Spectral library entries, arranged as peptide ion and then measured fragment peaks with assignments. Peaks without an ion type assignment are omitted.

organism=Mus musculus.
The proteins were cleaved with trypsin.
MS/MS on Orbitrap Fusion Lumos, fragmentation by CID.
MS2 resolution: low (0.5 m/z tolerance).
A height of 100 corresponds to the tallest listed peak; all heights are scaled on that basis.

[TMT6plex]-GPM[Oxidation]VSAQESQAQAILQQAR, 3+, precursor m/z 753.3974
```text
246.15 [5] = y(2)
374.23 [16] = y(3)
375.23 [3] = y(3) M+1
502.27 [36] = y(4)
503.23 [11] = y(4) M+1
523.38 [16] = b(8)(2+)
531.30 [3] = b(3)
566.89 [6] = b(9)(2+)
607.57 [4] = y(11)(2+)
615.40 [37] = y(5)
616.37 [16] = y(5) M+1
630.50 [11] = b(4)
657.45 [4] = b(11)-18(2+)
666.52 [47] = b(11)(2+)
711.46 [3] = y(6)-17
717.40 [5] = b(5)
728.51 [18] = y(6)
729.49 [8] = y(6) M+1
730.52 [9] = b(12)(2+)
766.13 [100] = b(13)(2+)
788.41 [7] = b(6)
789.44 [3] = b(6) M+1
799.49 [19] = y(7)
800.49 [7] = y(7) M+1
822.68 [68] = b(14)(2+)
878.93 [15] = b(15)(2+)
916.49 [9] = b(7)
917.47 [5] = b(7) M+1
927.56 [13] = y(8)
928.50 [8] = y(8) M+1
998.58 [12] = y(9)
999.57 [6] = y(9) M+1
1042.88 [47] = b(18)(2+)
1045.52 [10] = b(8)
1046.51 [4] = b(8) M+1
1260.57 [3] = b(10)
1331.69 [3] = b(11)
1332.79 [3] = b(11) M+1
```
Match probability: 99%